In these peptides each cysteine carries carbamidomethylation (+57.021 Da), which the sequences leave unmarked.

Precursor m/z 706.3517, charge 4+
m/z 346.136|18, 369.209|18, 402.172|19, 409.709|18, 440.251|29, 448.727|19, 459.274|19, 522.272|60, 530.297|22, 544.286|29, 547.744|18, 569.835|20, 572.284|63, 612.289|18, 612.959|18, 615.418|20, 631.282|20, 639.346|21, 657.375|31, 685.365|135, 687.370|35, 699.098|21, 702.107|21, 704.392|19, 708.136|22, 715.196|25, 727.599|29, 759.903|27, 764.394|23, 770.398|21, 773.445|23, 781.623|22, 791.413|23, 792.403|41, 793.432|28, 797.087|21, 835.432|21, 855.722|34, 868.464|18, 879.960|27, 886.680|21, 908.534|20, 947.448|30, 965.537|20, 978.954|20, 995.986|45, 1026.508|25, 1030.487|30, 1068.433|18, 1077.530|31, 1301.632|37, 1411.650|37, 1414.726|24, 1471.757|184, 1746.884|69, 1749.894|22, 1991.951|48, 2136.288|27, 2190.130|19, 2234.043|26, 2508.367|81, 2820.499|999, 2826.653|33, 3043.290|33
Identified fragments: 522.272: y4 | 764.394: y6 +LE | 835.432: y7 +A | 1301.632: y11 | 1414.726: y12 +L | 1471.757: y13 +G | 1746.884: y15 +FQ | 995.986: y17(2+) +DE | 402.172: b3 +THY | 572.284: b5 +GL | 685.365: b6 +L | 947.448: b8 +FD | 612.289: b10(2+) +EF | 409.709: y7-17(2+) | 791.413: y14-18(2+) | 2234.043: y19-17 | 1077.530: b19-18(2+) | 544.286: a5 | 657.375: a6 | 702.107: p-17(4+)
Candidate: THYGLLFDEFQGLSHLEALEM(+15.99)LSR
Estimated probability: 0.99
Modified residues: oxidation on M21 | Precursor error: +1.1 ppm | Explained intensity: 30% | Measured neutral mass: 2821.378 Da

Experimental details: The sample derives from Mus musculus. Sample details: treatment: proximity-dependent biotinylation of Lima1 interactors; extract: anti-biotin antibody enrichment of biotinylated peptides. The protease used was trypsin. Instrument: timsTOF Pro. Note that fragments of known charge are reported as if singly charged.